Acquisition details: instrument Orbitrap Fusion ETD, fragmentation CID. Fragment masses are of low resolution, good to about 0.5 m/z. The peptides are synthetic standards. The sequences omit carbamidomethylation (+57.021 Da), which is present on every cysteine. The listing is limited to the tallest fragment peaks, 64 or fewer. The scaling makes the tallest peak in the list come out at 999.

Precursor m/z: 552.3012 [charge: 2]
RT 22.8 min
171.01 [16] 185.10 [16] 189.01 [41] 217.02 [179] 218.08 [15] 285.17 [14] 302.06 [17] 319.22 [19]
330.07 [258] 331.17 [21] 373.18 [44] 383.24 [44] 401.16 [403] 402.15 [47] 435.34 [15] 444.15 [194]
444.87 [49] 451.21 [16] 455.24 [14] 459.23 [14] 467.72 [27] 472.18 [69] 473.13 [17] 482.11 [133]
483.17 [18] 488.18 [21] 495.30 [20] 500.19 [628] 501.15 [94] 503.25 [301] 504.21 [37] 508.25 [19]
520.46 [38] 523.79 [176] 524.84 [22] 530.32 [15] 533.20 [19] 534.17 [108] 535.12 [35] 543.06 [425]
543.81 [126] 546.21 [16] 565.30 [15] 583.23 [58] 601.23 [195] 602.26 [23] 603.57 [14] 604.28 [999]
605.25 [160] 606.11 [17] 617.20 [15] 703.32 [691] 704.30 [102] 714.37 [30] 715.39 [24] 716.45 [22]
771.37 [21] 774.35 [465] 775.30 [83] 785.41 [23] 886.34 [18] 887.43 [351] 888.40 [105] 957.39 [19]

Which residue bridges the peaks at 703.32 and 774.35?
The residue matching the gap of 71.03 is alanine (A), residue mass 71.04.

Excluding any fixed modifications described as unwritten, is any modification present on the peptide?
No, none.

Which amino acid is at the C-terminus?
Lysine, K.

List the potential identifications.
SELAVTPSTAK 0.99

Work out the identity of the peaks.
mz,ion
503.25,y5
604.28,y6
703.32,y7
774.35,y8
887.43,y9
444.15,y9^2
217.02,b2
330.07,b3
401.16,b4
500.19,b5
601.23,b6
785.41,b8
886.34,b9
957.39,b10
383.24,b4-18
482.11,b5-18
583.23,b6-18
189.01,a2
373.18,a4
472.18,a5
543.06,p-18^2
402.15,b4+i
483.17,b5-18+i
501.15,b5+i
504.21,y5+i
602.26,b6+i
605.25,y6+i
704.30,y7+i
775.30,y8+i
888.40,y9+i

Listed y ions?
y5, y6, y7, y8 and y9.

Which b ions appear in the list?
b2, b3, b4, b5, b6, b8, b9 and b10.

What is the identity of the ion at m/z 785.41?
The ion observed at m/z 785.41 is b8. It represents the first 8 residues (SELAVTPS), charge 1+.

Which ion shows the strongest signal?
The peak at m/z 604.28 comes from y6, that is, the last 6 residues (TPSTAK), charge 1+.